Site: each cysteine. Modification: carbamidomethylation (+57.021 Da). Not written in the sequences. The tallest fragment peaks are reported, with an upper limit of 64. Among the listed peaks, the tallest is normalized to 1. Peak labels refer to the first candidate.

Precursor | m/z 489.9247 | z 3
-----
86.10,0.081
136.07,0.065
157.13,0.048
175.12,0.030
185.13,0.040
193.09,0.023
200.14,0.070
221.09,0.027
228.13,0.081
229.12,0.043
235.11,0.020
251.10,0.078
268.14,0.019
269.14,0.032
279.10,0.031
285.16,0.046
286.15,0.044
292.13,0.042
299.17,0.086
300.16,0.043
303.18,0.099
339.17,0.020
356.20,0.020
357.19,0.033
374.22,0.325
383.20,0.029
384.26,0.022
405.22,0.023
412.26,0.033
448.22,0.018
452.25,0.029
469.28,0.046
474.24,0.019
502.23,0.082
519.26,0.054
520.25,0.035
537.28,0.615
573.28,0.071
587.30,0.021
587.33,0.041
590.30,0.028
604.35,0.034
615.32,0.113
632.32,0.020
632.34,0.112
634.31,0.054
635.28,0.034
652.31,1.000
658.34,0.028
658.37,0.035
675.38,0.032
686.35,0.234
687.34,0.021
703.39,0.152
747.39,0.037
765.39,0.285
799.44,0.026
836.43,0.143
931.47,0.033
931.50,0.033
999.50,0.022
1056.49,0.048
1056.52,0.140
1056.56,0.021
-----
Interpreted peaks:
175.12 y1
303.18 y2
374.22 y3
537.28 y4
269.14 y4^2
652.31 y5
765.39 y6
383.20 y6^2
836.43 y7
999.50 y8
1056.52 y9
185.13 b2
299.17 b3
412.26 b4
469.28 b5
632.34 b6
703.39 b7
931.50 b9
286.15 y2-NH3
357.19 y3-NH3
520.25 y4-NH3
634.31 y5-H2O
635.28 y5-NH3
747.39 y6-H2O
452.25 b5-NH3
615.32 b6-NH3
686.35 b7-NH3
799.44 b8-NH3
157.13 a2
384.26 a4
604.35 a6
675.38 a7
229.12 internal LD
235.11 internal YA
279.10 internal DY
285.16 internal NLG
292.13 internal GYA
300.16 internal ALD
448.22 internal NLGY
86.10 imm. L/I
136.07 imm. Y
Best hit: ALNLGYALDYAQR
Match probability: 99%
Modified residues: none
Calculated monoisotopic mass: 1466.7518 Da
Precursor mass error: +0.3 ppm
Bond coverage: 11 of 12
Organism: Homo sapiens
Precursor neutral mass: 1466.752 Da
Residues whose order the peaks leave open: A1-L2

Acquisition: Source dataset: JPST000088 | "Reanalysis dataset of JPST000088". Species: Homo sapiens. The proteins had been digested by trypsin. Acquisition was done on TripleTOF 5600.